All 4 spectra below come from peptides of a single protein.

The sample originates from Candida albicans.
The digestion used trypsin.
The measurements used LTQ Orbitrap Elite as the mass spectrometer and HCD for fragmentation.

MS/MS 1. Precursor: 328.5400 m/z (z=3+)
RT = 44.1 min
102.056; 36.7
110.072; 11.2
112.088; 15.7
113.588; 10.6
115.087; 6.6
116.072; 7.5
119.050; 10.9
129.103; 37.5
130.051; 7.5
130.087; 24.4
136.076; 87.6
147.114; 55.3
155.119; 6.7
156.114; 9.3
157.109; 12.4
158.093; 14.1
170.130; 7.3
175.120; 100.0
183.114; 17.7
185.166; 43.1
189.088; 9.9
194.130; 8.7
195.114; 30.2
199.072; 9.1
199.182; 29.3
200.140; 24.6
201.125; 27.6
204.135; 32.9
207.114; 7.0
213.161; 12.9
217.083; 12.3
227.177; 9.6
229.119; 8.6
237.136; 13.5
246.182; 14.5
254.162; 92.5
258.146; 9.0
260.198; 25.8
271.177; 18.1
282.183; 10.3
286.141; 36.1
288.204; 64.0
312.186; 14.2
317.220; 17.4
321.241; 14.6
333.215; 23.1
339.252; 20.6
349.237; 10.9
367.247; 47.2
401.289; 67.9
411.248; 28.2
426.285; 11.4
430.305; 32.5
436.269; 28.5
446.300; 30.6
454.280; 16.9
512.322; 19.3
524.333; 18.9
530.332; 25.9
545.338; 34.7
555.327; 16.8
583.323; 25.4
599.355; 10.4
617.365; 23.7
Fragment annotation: y(1) = 175.120, y(2) = 288.204, y(3) = 401.289, y(4) = 530.332, y(5) = 617.365, b(2) = 254.162, b(3) = 367.247, b(4) = 454.280, b(5) = 583.323, y(1)-18 = 157.109, y(1)-17 = 158.093, y(2)-17 = 271.177, y(4)-18 = 512.322, y(5)-18 = 599.355, b(2)-17 = 237.136, b(3)-18 = 349.237, b(4)-18 = 436.269, a(3) = 339.252, a(4) = 426.285, a(5) = 555.327, E immonium = 102.056, R-17 immonium = 112.088
Ranked matches:
- RPISELIR, secure

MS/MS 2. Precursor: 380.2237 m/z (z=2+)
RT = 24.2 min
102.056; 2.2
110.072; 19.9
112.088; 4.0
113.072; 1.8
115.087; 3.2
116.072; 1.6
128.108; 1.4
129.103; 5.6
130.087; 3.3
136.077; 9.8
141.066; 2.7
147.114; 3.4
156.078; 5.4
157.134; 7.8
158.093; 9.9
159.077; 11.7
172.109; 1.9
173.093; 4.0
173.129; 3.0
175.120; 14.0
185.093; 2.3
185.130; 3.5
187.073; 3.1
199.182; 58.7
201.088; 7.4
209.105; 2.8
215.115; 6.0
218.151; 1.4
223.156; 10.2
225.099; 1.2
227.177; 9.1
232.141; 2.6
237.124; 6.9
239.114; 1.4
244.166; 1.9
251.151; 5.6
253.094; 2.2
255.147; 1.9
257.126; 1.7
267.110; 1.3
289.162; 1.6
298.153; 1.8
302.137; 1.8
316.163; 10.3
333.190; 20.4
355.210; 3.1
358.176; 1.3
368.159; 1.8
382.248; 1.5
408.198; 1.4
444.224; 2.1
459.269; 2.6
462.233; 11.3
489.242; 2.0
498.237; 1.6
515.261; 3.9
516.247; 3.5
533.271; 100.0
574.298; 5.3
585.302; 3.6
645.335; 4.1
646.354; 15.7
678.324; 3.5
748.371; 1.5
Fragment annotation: y(1) = 175.120, y(2) = 232.141, y(3) = 333.190, y(4) = 462.233, y(5) = 533.271, y(6) = 646.354, b(2) = 227.177, y(1)-17 = 158.093, y(2)-17 = 215.115, y(3)-17 = 316.163, y(4)-18 = 444.224, y(5)-18 = 515.261, y(5)-17 = 516.247, a(2) = 199.182, internal TG-18 = 141.066, internal IA-28 = 157.134, internal TG = 159.077, internal AE-28 = 173.093, internal IA = 185.130, internal AE = 201.088, internal AET = 302.137, E immonium = 102.056, R-17 immonium = 112.088
Ranked matches:
- LIAETGR, secure

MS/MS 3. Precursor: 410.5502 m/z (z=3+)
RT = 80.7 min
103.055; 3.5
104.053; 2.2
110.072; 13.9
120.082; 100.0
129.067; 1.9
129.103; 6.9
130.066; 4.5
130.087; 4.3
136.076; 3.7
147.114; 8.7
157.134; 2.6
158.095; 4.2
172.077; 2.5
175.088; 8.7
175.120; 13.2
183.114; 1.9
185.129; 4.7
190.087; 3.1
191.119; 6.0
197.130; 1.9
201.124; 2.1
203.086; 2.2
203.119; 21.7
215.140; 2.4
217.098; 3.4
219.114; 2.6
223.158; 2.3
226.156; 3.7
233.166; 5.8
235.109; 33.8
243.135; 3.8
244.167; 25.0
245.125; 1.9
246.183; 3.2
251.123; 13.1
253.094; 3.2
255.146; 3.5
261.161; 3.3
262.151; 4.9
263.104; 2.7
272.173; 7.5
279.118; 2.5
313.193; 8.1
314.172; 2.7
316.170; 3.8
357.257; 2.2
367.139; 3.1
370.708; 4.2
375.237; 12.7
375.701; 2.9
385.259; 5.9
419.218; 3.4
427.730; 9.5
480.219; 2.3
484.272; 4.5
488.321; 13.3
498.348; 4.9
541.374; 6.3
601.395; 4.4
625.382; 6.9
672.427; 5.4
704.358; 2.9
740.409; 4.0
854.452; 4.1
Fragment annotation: y(1) = 175.120, y(2) = 262.151, y(3) = 375.237, y(4) = 488.321, y(5) = 625.382, y(5)(2+) = 313.193, y(6) = 740.409, y(6)(2+) = 370.708, y(7) = 854.452, y(7)(2+) = 427.730, y(8)(2+) = 484.272, b(2) = 263.104, y(1)-17 = 158.095, y(2)-17 = 245.125, y(7)-17(2+) = 419.218, a(2) = 235.109, internal LS-18 = 183.114, internal LS = 201.124, internal FI-28 = 233.166, internal DH = 253.094, internal FI = 261.161, internal NDH = 367.139, internal INDH = 480.219, H immonium = 110.072, F immonium = 120.082
Ranked matches:
- DFINDHILSR, secure

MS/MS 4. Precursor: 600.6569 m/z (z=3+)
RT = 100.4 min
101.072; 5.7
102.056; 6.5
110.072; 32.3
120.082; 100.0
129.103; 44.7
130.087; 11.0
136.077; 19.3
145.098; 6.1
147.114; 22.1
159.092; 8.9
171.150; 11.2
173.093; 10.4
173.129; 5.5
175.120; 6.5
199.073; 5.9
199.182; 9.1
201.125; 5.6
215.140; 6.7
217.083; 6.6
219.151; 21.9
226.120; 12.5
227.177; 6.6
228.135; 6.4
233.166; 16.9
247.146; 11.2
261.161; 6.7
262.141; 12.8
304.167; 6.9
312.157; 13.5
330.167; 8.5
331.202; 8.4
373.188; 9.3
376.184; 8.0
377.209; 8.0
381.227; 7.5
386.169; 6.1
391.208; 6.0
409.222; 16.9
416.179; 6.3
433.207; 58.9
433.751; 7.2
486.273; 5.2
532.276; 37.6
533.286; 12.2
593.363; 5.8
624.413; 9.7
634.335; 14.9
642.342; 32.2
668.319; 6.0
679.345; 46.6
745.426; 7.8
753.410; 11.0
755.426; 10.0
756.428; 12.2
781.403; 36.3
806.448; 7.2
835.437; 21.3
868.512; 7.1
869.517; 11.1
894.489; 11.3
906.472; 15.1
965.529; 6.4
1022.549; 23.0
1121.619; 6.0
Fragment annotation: y(1) = 147.114, y(2) = 262.141, y(3) = 376.184, y(4) = 433.207, y(5) = 532.276, y(6) = 679.345, y(8) = 835.437, y(9) = 906.472, b(2) = 201.125, b(4) = 409.222, b(6) = 634.335, b(7) = 781.403, b(7)(2+) = 391.208, b(8) = 894.489, b(9) = 965.529, b(10) = 1022.549, b(11) = 1121.619, y(1)-18 = 129.103, y(1)-17 = 130.087, y(4)-17 = 416.179, a(2) = 173.129, a(4) = 381.227, a(7) = 753.410, internal VF-28 = 219.151, internal PQ = 226.120, internal AGV = 228.135, internal FL-28 = 233.166, internal VF = 247.146, internal FL = 261.161, internal GVF = 304.167, internal PQF = 373.188, internal VGND = 386.169, internal PQFL = 486.273, Q immonium = 101.072, H immonium = 110.072, F immonium = 120.082
Ranked matches:
- LSAHPQFLAGVFVGNDK, secure

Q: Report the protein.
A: Mitochondrial 54S ribosomal protein YmL3 (MRPL3, Q5A798).

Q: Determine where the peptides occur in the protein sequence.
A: DFINDHILSR (279-288), RPISELIR (300-307), LIAETGR (322-328), LSAHPQFLAGVFVGNDK (329-345).

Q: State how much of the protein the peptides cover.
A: Sequence coverage is 10% (42 of 404 residues).